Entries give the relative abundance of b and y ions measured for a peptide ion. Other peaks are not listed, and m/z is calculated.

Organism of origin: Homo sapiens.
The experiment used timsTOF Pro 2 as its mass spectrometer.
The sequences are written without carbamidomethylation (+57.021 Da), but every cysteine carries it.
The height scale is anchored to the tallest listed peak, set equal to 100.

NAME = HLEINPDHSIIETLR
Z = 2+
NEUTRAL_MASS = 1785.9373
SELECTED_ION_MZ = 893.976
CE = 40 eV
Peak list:
251.15 27 b2
380.19 57 b3
389.25 37 y3
493.28 81 b4
518.29 20 y4
607.32 100 b5
631.38 27 y5
704.37 29 b6
744.46 24 y6
819.40 17 b7
831.49 11 y7
956.46 28 b8
968.55 34 y8
1043.49 14 b9
1156.57 5 b10
1180.63 24 y10
1294.68 22 y11
1398.70 16 b12
1407.76 5 y12
1536.80 37 y13
1612.83 11 b14
$$$$

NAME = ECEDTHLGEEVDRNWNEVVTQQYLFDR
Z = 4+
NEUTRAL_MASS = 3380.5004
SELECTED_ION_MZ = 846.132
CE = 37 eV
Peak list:
290.15 97 y2
419.12 53 b3
437.21 58 y3
550.30 95 y4
713.36 80 y5
841.42 82 y6
969.48 67 y7
992.91 100 b16++
1057.43 60 b17++
1070.53 58 y8
1106.96 73 b18++
1156.06 70 y18++
1156.50 58 b19++
1169.59 11 y9
$$$$

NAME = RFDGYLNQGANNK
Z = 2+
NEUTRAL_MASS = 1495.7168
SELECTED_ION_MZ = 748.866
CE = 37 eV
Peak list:
375.20 88 y3
419.20 42 b3
446.24 100 y4
476.23 52 b4
503.26 47 y5
631.32 55 y6
639.29 9 b5
745.36 28 y7
752.37 83 b6
858.44 21 y8
866.42 12 b7
994.47 20 b8
1051.50 29 b9
1078.53 34 y10
1122.53 61 b10
1236.58 19 b11
$$$$

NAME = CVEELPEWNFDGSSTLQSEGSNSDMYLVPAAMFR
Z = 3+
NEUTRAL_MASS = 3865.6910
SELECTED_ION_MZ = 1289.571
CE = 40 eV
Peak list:
389.15 37 b3
453.23 41 y3
631.28 64 b5
692.35 100 y6
791.42 40 y7
937.92 69 y17++
1043.45 53 b8
1109.02 37 y20++
1282.08 34 y24++
1505.67 31 y27++
$$$$

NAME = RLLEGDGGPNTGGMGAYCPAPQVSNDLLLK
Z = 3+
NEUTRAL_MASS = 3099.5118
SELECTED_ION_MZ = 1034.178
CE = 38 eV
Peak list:
563.83 100 y10++
647.87 96 y12++
706.83 66 b15++
715.43 46 y6
727.89 77 y13++
742.35 75 b16++
798.41 32 b8
802.47 46 y7
903.90 54 b18++
987.94 48 b20++
995.99 42 y19++
1009.51 9 b10
1029.59 47 y9
1036.47 27 b21++
1046.51 47 y20++
1100.50 62 b22++
1126.65 42 y10
1294.74 34 y12
1454.77 71 y13
1477.71 54 b29++
1646.76 18 b17
$$$$